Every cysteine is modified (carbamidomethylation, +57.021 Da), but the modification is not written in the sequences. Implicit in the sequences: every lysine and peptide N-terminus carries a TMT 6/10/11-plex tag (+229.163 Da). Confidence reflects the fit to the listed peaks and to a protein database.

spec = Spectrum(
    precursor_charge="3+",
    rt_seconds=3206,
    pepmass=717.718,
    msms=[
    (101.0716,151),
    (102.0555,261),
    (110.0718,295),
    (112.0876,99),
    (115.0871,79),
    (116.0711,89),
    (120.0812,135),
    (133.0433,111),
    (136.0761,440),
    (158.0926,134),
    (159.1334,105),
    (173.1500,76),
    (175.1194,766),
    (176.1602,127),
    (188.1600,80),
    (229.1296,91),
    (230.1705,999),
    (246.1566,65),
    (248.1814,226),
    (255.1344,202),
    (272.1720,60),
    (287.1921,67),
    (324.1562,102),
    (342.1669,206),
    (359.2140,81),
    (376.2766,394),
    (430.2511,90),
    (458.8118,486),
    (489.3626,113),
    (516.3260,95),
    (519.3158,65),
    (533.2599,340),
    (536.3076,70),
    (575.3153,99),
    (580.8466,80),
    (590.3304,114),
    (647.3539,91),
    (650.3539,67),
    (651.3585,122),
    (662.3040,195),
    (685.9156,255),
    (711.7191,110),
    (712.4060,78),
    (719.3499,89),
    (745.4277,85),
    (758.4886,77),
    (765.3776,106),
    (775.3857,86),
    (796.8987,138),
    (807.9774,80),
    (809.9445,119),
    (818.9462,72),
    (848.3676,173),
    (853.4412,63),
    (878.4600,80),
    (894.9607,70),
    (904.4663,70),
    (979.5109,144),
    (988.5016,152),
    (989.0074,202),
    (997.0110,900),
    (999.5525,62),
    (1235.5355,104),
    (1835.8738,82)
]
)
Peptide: GMDELSEEDKLTVAR - secure
Mods: only the fixed ones
Elemental formula: C85[13C]8H157N21[15N]2O32S
Monoisotopic mass: 2150.1295 Da
Backbone bonds with an ion: 11 of 14
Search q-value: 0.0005
Specificity: one end was not made by the enzyme
Order taken from the database: M2-D3, S6-E7, T12-V13
Peak annotations:
102.0555: immonium E
112.0876: immonium R-NH3
158.0926: y1-NH3
175.1194: y1
229.1296: y2-NH3
230.1705: intact tag
246.1566: y2
287.1921: b1
458.8118: y6^2
516.3260: y7^2
533.2599: b3
580.8466: y8^2
662.3040: b4
711.7191: p-H2O^3
745.4277: y11^2
775.3857: b5
796.8987: b10^2
809.9445: y12^2
853.4412: b11^2
894.9607: b12-H2O^2
1235.5355: b9

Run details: Origin (species): Oreochromis niloticus niloticus. The sample: fraction: 5. The enzyme used for digestion was trypsin. Instrument and fragmentation method: Q Exactive, HCD.